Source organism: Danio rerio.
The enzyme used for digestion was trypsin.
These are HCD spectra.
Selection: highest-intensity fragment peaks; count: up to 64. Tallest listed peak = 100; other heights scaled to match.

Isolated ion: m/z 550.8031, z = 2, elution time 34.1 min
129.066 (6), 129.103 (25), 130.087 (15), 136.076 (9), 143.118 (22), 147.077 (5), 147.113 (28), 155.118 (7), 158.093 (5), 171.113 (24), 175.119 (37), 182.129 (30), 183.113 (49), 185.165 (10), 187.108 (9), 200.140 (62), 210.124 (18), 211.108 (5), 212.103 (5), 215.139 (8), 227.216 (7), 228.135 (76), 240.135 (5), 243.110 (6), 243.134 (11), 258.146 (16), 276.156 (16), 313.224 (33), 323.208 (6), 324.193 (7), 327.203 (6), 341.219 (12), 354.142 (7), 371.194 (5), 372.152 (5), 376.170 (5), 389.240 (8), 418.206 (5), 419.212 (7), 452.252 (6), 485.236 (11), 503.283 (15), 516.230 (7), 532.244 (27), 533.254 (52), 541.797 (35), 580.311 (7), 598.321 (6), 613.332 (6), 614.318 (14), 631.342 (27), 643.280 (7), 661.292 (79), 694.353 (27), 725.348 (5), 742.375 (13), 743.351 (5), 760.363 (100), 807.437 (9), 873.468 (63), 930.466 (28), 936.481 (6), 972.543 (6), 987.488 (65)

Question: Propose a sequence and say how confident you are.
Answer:
* QVLEQNIEK, probability 99%

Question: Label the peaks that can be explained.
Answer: 228.135 -> b(2)+ | 873.468 -> y(7)+ | 200.140 -> a(2)+ | 541.797 -> prec-H2O++ | 313.224 -> a(3)+ | 147.113 -> y(1)+ | 631.342 -> y(5)+ | 694.353 -> b(6)-H2O+ | 129.103 -> y(1)-H2O+ | 210.124 -> b(2)-H2O+ | 258.146 -> y(2)-H2O+ | 276.156 -> y(2)+ | 503.283 -> y(4)+ | 130.087 -> y(1)-NH3+ | 614.318 -> y(5)-NH3+ | 742.375 -> y(6)-H2O+ | 341.219 -> b(3)+ | 243.134 -> internal LE | 485.236 -> internal LEQN | 807.437 -> b(7)-H2O+ | 389.240 -> y(3)+ | 215.139 -> internal LE-CO | 580.311 -> b(5)-H2O+ | 324.193 -> b(3)-NH3+ | 354.142 -> internal EQN-H2O | 936.481 -> b(8)-H2O+ | 243.110 -> internal QN | 323.208 -> b(3)-H2O+ | 972.543 -> y(8)+ | 452.252 -> b(4)-H2O+ | 598.321 -> b(5)+ | 613.332 -> y(5)-H2O+ | 211.108 -> b(2)-NH3+ | 372.152 -> internal EQN | 371.194 -> internal LEQ
Probably mixed in: LGGLVENNER [z=2] - 171.113 -> b(2)+ | 175.119 -> y(1)+ | 418.206 -> y(3)+ | 661.292 -> y(5)+ | 760.363 -> y(6)+ | 930.466 -> y(8)+ | 987.488 -> y(9)+